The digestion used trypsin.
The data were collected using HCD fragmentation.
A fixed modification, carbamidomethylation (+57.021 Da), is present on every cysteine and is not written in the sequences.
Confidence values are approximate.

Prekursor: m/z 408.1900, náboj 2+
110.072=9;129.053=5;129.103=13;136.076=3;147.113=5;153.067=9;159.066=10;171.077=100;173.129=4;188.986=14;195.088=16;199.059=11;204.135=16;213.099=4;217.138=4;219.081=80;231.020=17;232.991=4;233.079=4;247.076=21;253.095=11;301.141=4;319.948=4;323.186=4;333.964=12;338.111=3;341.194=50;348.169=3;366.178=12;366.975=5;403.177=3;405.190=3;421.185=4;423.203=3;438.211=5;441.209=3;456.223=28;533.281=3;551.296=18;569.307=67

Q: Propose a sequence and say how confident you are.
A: DMLDHGK
P(correct): 99%

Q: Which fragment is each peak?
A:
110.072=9 immonium H;129.053=5 none;129.103=13 y1-H2O;136.076=3 none;147.113=5 y1;153.067=9 none;159.066=10 none;171.077=100 none;173.129=4 none;188.986=14 none;195.088=16 internal HG;199.059=11 none;204.135=16 y2;213.099=4 none;217.138=4 none;219.081=80 a2;231.020=17 none;232.991=4 none;233.079=4 none;247.076=21 b2;253.095=11 internal DH;301.141=4 none;319.948=4 none;323.186=4 y3-H2O;333.964=12 none;338.111=3 none;341.194=50 y3;348.169=3 none;366.178=12 internal LDH;366.975=5 none;403.177=3 none;405.190=3 none;421.185=4 none;423.203=3 internal LDHG;438.211=5 y4-H2O;441.209=3 none;456.223=28 y4;533.281=3 none;551.296=18 y5-H2O;569.307=67 y5

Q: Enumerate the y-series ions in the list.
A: y1, y2, y3, y4 and y5.

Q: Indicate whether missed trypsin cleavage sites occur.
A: Count: 0.